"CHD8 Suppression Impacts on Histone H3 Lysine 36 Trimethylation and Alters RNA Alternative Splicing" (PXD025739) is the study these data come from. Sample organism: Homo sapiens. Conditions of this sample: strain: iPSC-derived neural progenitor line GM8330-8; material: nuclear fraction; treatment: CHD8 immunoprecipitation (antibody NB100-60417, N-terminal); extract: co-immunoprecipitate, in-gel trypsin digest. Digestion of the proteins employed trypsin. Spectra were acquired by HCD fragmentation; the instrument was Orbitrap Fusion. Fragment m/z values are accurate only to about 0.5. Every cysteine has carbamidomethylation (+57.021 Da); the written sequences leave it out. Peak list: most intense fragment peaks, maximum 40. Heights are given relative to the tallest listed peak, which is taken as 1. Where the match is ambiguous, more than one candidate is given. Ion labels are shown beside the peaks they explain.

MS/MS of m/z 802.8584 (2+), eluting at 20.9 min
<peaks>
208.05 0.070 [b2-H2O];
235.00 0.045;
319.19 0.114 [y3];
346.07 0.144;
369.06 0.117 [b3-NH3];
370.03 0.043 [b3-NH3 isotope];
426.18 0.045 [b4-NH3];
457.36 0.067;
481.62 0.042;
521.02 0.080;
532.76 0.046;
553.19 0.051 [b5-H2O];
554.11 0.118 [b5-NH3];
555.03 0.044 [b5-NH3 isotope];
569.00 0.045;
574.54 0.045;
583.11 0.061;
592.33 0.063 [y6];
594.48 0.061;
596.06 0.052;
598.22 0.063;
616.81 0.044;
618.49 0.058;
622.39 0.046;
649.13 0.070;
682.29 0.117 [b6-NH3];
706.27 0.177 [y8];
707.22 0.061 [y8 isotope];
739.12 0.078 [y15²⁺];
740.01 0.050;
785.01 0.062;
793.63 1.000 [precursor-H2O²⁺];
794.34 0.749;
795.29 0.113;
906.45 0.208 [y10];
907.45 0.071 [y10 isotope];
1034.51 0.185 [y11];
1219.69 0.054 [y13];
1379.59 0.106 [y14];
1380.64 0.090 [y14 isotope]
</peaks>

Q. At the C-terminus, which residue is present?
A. R, that is, arginine.

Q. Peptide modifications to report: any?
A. No.

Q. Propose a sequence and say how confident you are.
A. QPCGQQLSGGASDSGR [firm]